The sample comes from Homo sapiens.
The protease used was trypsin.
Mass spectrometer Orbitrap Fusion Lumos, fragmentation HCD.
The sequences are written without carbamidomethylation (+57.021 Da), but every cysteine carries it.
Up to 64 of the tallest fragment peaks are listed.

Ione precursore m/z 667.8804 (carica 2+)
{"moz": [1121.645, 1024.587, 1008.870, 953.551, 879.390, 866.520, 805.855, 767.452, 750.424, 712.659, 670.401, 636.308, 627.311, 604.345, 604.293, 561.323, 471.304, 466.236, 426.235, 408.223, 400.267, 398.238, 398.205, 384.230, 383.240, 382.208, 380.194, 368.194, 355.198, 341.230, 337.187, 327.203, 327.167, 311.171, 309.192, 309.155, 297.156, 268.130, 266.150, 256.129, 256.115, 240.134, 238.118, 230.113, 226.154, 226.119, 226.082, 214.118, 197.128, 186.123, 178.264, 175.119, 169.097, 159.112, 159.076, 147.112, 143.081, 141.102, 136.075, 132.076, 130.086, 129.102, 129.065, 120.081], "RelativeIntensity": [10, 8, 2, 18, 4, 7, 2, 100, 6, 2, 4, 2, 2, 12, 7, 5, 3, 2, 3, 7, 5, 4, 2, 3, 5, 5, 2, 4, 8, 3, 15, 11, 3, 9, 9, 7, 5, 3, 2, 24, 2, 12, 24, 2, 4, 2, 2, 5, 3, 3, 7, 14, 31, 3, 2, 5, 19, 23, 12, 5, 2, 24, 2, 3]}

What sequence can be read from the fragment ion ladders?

The precursor has m/z 667.8804 and charge 2+, which gives a neutral mass of 1333.746 Da.

y ions in order from the C-terminus, measured from water plus a proton (19.018):
y1 175.119: +156.101 = R
y3 400.267: +225.148 = perhaps K + P (order unknown)
y4 471.304: +71.037 = A
y6 670.401: +199.097 = perhaps A + Q (order unknown)
y7 767.452: +97.051 = P
y8 866.520: +99.068 = V
y9 953.551: +87.031 = S
y10 1024.587: +71.036 = A
y11 1121.645: +97.058 = P
Delta mass, final y ion to intact peptide (MH+): 213.11 = perhaps G + R, or N + V (order unknown)

Start at 1.007 (a proton) and follow the b series from the N-terminus:
b2 143.081: +142.074 = tentatively A + A
b3 214.118: +71.037 = A
b4 311.171: +97.053 = P
b5 382.208: +71.037 = A

Partial sequence: [gap 142.074]APASVP[gap 199.097]A[gap 225.148]R.

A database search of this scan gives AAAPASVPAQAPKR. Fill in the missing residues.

AA accounts for the 142.074 gap (calc. 142.074).
AQ accounts for the 199.097 gap (calc. 199.096).
PK accounts for the 225.148 gap (calc. 225.148).
The peptide's calculated mass is 1333.747 Da.

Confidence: 99%
Peak assignments: 767.452: y7 | 169.097: internal AP | 256.129: internal PAS | 238.118: internal PAS-H2O | 141.102: internal AP-CO | 143.081: b2 | 953.551: y9 | 175.119: y1 | 240.134: internal AAP | 1121.645: y11 | 311.171: b4 | 355.198: internal PASV | 1024.587: y10 | 866.520: y8 | 750.424: y7-NH3 | 561.323: y11(2+) | 297.156: internal PAQ | 214.118: b3 | 400.267: y3 | 382.208: b5 | 383.240: y3-NH3 | 226.154: internal PK | 368.194: internal PAQA | 670.401: y6 | 471.304: y4 | 327.167: internal APAS | 384.230: y7(2+) | 186.123: a3 | 197.128: internal VP | 159.076: internal AS